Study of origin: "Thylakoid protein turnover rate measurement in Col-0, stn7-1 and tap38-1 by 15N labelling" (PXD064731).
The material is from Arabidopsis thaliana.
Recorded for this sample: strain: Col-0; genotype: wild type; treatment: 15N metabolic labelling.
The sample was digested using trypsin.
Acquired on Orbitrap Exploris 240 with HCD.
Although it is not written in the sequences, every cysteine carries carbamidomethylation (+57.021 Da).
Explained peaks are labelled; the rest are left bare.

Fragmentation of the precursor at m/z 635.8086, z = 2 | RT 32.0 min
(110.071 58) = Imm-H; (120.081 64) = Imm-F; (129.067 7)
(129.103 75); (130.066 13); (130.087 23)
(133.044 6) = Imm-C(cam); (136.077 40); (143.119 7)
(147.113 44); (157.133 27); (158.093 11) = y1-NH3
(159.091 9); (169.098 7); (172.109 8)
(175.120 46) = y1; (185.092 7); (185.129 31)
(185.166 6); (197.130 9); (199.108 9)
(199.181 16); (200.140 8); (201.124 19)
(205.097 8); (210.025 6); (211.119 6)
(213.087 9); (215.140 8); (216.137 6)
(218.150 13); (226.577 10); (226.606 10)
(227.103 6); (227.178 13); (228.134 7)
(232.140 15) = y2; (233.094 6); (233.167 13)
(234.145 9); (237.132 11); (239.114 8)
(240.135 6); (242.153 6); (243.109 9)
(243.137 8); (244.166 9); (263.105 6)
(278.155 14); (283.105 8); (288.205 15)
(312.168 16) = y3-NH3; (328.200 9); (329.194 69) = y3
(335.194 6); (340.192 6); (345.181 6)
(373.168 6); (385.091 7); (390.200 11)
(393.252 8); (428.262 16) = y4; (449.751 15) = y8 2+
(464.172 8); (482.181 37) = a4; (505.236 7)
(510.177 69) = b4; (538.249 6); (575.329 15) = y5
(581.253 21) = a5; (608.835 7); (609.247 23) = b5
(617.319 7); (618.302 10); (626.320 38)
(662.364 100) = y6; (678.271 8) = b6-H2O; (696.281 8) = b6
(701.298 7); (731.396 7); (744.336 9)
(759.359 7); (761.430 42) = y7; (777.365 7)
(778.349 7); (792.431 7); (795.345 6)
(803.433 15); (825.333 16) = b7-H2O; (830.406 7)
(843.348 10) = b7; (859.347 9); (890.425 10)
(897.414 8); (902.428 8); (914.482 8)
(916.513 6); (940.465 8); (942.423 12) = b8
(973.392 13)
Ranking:
#1 [-17.0265]-QCTHVSFVPGR	0.99
Monoisotopic mass: 1269.5924 Da
Bond coverage: 8 of 10
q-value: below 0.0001
Residues the ladder does not order: Q1-T3